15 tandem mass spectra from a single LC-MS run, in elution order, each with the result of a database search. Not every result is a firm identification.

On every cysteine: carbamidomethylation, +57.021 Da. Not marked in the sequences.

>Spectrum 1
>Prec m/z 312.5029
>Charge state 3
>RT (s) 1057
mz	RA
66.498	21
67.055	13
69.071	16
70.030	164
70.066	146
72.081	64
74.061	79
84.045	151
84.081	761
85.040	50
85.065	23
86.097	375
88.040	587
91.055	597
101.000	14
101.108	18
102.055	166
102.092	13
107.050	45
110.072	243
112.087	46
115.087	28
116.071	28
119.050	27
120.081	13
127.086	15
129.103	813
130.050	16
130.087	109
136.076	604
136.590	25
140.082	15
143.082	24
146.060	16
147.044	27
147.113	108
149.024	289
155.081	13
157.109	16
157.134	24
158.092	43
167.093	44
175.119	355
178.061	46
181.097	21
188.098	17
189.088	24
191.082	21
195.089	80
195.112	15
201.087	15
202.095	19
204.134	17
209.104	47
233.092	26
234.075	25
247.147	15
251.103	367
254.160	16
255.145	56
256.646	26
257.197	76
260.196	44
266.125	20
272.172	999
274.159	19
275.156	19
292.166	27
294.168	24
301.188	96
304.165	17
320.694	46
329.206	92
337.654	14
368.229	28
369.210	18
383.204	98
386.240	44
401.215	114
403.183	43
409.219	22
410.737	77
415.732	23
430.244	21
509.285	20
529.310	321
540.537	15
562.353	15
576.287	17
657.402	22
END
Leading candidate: DYKKEPR 0.99
Annotated peaks: 175.119 is y_1; 272.172 is y_2; 136.590 is y_2++; 401.215 is y_3; 529.310 is y_4; 657.402 is y_5; 329.206 is y_5++; 410.737 is y_6++; 274.159 is y_6+++; 157.109 is y_1-H2O; 158.092 is y_1-NH3; 254.160 is y_2-H2O; 255.145 is y_2-NH3; 383.204 is y_3-H2O; 256.646 is y_4-NH3++; 320.694 is y_5-NH3++; 88.040 is a_1; 251.103 is a_2; 257.197 is KK internal; 292.166 is YK internal; 368.229 is KKE-H2O internal; 386.240 is KKE internal; 70.066 is Imm-P; 84.045 is Imm-E-H2O; 84.081 is Imm-K-NH3; 101.108 is Imm-K; 102.055 is Imm-E; 112.087 is Imm-R-NH3; 136.076 is Imm-Y

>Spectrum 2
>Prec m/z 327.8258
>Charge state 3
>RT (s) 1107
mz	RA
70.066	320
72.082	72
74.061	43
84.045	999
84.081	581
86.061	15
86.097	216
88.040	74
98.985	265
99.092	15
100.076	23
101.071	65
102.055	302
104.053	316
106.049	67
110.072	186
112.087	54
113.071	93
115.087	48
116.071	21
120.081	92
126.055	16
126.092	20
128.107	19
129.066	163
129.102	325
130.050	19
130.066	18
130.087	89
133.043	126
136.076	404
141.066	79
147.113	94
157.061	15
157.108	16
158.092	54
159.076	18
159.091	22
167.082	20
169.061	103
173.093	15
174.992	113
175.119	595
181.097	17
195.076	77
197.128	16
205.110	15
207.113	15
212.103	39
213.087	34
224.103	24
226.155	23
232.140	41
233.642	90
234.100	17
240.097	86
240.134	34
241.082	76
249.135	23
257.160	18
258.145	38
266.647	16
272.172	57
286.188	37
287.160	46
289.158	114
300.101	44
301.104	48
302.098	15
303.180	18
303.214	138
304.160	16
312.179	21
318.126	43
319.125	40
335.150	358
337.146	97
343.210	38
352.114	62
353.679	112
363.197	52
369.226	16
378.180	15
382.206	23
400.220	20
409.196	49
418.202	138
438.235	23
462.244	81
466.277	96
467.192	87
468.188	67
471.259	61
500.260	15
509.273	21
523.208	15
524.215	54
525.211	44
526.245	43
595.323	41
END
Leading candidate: EQEEYKR 0.60; else something unlisted 0.40
Annotated peaks: 175.119 is y_1; 303.214 is y_2; 466.277 is y_3; 233.642 is y_3++; 595.323 is y_4; 157.108 is y_1-H2O; 158.092 is y_1-NH3; 286.188 is y_2-NH3; 289.158 is y_4-H2O++; 353.679 is y_5-H2O++; 418.202 is y_6-NH3++; 240.097 is b_2-H2O; 241.082 is b_2-NH3; 102.055 is a_1; 84.045 is Imm-E-H2O; 84.081 is Imm-K-NH3; 101.071 is Imm-Q; 112.087 is Imm-R-NH3; 136.076 is Imm-Y

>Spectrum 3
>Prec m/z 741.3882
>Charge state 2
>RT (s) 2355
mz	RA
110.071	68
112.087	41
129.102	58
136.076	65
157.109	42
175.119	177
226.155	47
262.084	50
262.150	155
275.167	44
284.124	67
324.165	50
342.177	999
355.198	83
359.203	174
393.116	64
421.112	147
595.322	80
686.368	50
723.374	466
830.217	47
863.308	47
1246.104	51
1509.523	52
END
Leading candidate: no confident match

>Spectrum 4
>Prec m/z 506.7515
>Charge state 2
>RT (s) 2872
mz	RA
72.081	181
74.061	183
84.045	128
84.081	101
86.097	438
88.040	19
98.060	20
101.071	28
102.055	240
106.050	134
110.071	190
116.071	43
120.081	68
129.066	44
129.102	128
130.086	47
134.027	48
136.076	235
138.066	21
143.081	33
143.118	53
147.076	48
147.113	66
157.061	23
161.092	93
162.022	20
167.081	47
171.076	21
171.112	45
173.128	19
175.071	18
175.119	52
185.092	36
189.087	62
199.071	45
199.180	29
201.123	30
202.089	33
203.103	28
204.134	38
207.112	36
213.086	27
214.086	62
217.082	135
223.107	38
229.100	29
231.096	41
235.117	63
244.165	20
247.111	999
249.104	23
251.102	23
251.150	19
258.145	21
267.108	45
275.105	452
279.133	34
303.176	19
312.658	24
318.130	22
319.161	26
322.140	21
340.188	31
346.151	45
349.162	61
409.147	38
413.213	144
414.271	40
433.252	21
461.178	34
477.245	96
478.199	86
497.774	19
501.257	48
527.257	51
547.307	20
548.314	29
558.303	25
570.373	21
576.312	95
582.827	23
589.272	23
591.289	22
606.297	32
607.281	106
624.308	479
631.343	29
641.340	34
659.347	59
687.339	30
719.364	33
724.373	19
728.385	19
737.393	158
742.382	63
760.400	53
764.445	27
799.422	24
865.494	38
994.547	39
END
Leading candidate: HPELVTTES 0.98
Annotated peaks: 106.050 is y_1; 235.117 is b_2; 477.245 is b_4; 576.312 is b_5; 88.040 is y_1-H2O; 217.082 is y_2-H2O; 318.130 is y_3-H2O; 346.151 is b_3-H2O; 558.303 is b_5-H2O; 659.347 is b_6-H2O; 760.400 is b_7-H2O; 340.188 is PEL internal; 72.081 is Imm-V; 74.061 is Imm-T; 84.045 is Imm-E-H2O; 86.097 is Imm-L/I; 102.055 is Imm-E; 110.071 is Imm-H

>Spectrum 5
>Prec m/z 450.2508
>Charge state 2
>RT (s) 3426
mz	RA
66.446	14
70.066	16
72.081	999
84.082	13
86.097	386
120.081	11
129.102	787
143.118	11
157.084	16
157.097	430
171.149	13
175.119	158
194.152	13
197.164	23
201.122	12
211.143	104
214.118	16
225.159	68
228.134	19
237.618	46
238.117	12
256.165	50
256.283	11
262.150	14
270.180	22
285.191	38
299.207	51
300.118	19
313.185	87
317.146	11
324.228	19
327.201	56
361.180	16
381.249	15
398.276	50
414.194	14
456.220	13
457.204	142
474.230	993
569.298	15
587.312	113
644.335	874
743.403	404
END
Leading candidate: not identified

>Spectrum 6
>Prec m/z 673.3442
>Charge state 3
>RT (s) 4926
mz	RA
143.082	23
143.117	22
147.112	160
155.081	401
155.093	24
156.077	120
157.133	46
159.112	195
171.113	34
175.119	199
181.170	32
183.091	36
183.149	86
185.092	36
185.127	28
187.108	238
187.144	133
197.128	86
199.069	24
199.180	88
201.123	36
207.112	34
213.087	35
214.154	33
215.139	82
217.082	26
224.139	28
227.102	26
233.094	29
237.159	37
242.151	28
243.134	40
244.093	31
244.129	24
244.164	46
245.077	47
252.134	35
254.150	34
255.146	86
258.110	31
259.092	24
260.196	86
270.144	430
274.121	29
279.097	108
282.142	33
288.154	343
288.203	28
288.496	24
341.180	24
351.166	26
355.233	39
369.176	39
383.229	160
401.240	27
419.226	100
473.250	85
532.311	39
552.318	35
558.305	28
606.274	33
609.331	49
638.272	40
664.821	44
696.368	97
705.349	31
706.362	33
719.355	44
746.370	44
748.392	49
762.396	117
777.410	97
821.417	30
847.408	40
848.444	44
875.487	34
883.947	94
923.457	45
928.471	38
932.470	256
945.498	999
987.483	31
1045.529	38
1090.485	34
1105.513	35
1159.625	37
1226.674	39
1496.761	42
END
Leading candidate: GPPPSSPGDHTLLANSTELK 0.90
Annotated peaks: 147.112 is y_1; 260.196 is y_2; 762.396 is y_7; 875.487 is y_8; 1226.674 is y_11; 748.392 is y_14++; 883.947 is y_17++; 932.470 is y_18++; 155.081 is b_2; 252.134 is b_3; 923.457 is y_18-H2O++; 224.139 is a_3

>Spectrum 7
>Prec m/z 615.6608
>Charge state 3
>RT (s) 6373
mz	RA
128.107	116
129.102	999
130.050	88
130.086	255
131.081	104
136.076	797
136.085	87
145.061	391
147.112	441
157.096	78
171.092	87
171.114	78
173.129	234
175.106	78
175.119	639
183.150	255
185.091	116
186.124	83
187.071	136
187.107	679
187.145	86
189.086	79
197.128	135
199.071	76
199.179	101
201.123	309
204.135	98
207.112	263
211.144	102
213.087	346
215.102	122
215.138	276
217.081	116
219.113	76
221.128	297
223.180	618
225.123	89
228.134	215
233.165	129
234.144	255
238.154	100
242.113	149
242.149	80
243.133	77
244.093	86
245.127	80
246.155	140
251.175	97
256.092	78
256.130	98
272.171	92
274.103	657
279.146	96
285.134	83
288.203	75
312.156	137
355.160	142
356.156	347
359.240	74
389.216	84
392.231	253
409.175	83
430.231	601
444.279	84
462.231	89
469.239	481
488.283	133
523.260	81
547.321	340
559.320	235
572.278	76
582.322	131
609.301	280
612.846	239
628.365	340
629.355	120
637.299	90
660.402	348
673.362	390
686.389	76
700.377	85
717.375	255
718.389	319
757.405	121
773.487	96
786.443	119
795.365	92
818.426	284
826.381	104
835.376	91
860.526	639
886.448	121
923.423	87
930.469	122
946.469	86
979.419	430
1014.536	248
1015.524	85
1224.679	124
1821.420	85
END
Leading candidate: SGEISFPIKEEPSPISK 0.99
Annotated peaks: 147.112 is y_1; 234.144 is y_2; 444.279 is y_4; 628.365 is y_6; 757.405 is y_7; 886.448 is y_8; 1014.536 is y_9; 1224.679 is y_11; 612.846 is y_11++; 786.443 is y_14++; 145.061 is b_2; 274.103 is b_3; 609.301 is b_11++; 129.102 is y_1-H2O; 130.086 is y_1-NH3; 256.092 is b_3-H2O

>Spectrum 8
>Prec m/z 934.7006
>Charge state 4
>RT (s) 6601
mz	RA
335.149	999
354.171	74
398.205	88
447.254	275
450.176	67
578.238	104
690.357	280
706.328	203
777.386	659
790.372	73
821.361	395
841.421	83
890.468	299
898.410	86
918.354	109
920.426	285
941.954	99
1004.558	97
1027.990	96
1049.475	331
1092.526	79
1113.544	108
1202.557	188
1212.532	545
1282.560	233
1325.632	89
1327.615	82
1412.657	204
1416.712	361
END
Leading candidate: ATTEDRNTALETLHQNSITQVSIYEVDKQDCR 0.90
Annotated peaks: 335.149 is y_2; 450.176 is y_3; 578.238 is y_4; 706.328 is y_5; 821.361 is y_6; 920.426 is y_7; 1049.475 is y_8; 1212.532 is y_9; 1325.632 is y_10; 1412.657 is y_11; 1027.990 is y_17++; 1202.557 is b_11; 1416.712 is b_13; 777.386 is b_14++; 841.421 is b_15++; 941.954 is b_17++

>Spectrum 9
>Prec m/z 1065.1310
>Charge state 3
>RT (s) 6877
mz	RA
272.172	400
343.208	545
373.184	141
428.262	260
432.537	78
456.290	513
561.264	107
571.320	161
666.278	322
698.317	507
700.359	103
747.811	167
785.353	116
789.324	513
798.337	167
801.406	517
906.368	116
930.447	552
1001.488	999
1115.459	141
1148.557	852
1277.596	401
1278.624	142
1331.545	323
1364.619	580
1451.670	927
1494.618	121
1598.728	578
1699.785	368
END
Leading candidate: RTDSTHSSNESEYTFSSEFAETEDIAPR 0.99
Annotated peaks: 272.172 is y_2; 343.208 is y_3; 456.290 is y_4; 571.320 is y_5; 700.359 is y_6; 801.406 is y_7; 930.447 is y_8; 1001.488 is y_9; 1148.557 is y_10; 1277.596 is y_11; 1364.619 is y_12; 1451.670 is y_13; 1598.728 is y_14; 1699.785 is y_15; 373.184 is b_3; 561.264 is b_5; 698.317 is b_6; 785.353 is b_7; 1115.459 is b_10; 1331.545 is b_12; 666.278 is b_12++; 1494.618 is b_13; 747.811 is b_13++; 798.337 is b_14++; 789.324 is b_14-H2O++; 906.368 is b_16-H2O++

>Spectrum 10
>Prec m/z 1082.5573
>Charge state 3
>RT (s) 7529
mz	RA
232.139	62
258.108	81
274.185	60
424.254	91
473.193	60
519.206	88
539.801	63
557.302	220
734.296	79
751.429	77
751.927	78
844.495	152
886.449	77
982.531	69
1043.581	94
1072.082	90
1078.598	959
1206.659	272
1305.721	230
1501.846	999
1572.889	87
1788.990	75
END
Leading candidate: SSSQEQSLEQGPSLNTAPVVQPHSIQELVR 0.90
Annotated peaks: 274.185 is y_2; 844.495 is y_7; 1078.598 is y_9; 539.801 is y_9++; 1206.659 is y_10; 1305.721 is y_11; 1501.846 is y_13; 751.429 is y_13++; 1572.889 is y_14; 519.206 is b_5; 734.296 is b_7; 258.108 is QE internal; 424.254 is PVVQ internal; 751.927 is y_13++ iso1

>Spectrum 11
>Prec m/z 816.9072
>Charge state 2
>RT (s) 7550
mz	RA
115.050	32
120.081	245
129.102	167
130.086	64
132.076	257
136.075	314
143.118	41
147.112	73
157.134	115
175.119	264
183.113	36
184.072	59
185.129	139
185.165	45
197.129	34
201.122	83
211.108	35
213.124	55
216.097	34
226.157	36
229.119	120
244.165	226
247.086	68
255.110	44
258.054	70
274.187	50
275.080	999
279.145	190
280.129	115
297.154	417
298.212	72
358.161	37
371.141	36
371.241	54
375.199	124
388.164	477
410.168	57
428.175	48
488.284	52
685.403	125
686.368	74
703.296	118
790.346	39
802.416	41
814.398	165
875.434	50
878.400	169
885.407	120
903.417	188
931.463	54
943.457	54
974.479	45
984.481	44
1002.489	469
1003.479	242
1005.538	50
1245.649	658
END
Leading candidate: NCIPGSADFQSLVPK 0.90
Annotated peaks: 147.112 is y_1; 244.165 is y_2; 1245.649 is y_12; 275.080 is b_2; 388.164 is b_3; 129.102 is y_1-H2O; 130.086 is y_1-NH3; 226.157 is y_2-H2O; 258.054 is b_2-NH3; 371.141 is b_3-NH3; 247.086 is a_2; 216.097 is GSA internal; 428.175 is PGSAD internal; 120.081 is Imm-F

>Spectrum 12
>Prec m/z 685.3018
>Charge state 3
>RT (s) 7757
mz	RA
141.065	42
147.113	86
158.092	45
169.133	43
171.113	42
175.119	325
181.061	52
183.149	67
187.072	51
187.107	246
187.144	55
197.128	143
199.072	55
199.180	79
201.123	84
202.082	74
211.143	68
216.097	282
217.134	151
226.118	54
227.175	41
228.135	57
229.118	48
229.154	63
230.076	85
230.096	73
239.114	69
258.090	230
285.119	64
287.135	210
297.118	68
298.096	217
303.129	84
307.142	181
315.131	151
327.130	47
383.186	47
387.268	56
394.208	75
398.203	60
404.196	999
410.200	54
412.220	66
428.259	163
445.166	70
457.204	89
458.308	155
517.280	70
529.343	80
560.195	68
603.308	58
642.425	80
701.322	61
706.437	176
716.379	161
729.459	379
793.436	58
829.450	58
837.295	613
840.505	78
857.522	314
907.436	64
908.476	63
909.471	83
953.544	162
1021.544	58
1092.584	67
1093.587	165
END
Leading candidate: CHFDYNPFNDNLIPCK 0.99
Annotated peaks: 147.113 is y_1; 307.142 is y_2; 404.196 is y_3; 517.280 is y_4; 298.096 is b_2; 445.166 is b_3; 560.195 is b_4; 837.295 is b_6; 457.204 is NDNL internal; 701.322 is PFNDNL internal

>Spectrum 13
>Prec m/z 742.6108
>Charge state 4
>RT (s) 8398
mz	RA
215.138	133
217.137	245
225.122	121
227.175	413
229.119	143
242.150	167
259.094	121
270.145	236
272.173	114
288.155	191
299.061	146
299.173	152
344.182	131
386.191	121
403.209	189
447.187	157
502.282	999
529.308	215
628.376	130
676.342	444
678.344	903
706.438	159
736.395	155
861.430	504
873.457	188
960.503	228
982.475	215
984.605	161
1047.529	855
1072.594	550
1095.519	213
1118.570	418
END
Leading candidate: unknown

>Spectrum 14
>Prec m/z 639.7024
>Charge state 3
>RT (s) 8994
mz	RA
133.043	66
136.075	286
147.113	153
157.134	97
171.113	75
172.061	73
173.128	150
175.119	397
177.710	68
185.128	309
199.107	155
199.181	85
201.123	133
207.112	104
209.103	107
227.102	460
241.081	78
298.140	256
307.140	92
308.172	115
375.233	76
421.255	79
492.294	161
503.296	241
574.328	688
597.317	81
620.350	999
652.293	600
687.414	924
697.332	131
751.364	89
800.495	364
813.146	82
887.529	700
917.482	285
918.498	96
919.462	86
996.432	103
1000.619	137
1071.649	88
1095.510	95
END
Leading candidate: AHVLAQPEAISIIAQSLR 0.99
Annotated peaks: 175.119 is y_1; 375.233 is y_3; 503.296 is y_4; 574.328 is y_5; 687.414 is y_6; 800.495 is y_7; 887.529 is y_8; 1000.619 is y_9; 1071.649 is y_10; 209.103 is b_2; 308.172 is b_3; 421.255 is b_4; 492.294 is b_5; 620.350 is b_6; 917.482 is b_9; 157.134 is LA-CO internal; 173.128 is IS-CO internal; 185.128 is LA internal; 199.107 is PE-CO internal; 201.123 is IS internal; 227.102 is PE internal; 298.140 is PEA internal

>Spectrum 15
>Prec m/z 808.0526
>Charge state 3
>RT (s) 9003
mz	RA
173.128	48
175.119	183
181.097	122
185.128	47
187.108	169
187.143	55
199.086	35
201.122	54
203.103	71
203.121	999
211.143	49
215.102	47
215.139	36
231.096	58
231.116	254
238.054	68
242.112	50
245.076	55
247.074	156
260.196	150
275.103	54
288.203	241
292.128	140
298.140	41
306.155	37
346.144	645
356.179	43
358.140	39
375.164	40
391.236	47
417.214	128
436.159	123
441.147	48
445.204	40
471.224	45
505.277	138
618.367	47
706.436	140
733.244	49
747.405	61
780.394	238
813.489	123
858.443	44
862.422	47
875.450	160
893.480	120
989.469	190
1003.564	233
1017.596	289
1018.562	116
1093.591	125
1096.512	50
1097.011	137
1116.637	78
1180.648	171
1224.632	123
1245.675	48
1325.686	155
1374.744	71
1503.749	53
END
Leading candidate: VMDVTEDEEEEIKQEINMLK 0.99
Annotated peaks: 260.196 is y_2; 391.236 is y_3; 505.277 is y_4; 618.367 is y_5; 747.405 is y_6; 875.450 is y_7; 1003.564 is y_8; 1116.637 is y_9; 1245.675 is y_10; 1374.744 is y_11; 1503.749 is y_12; 989.469 is y_16++; 1096.512 is y_18++; 231.116 is b_2; 346.144 is b_3; 445.204 is b_4; 858.443 is y_7-NH3; 203.121 is a_2; 417.214 is a_4; 173.128 is VT-CO internal; 187.108 is DV-CO internal; 201.122 is VT internal; 203.103 is TE-CO internal; 215.102 is DV internal; 231.096 is TE internal; 245.076 is ED internal; 247.074 is MD internal

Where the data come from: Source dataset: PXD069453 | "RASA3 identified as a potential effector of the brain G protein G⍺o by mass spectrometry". The specimen is from Mus musculus. Sample details: material: whole brain lysate immunoprecipitate; treatment: anti-Gαo IP, GDP; dose: 100 µM nucleotide; extract: gel plug in-gel tryptic digest. Proteins were subjected to digestion with trypsin. Instrument of acquisition: Q Exactive Plus.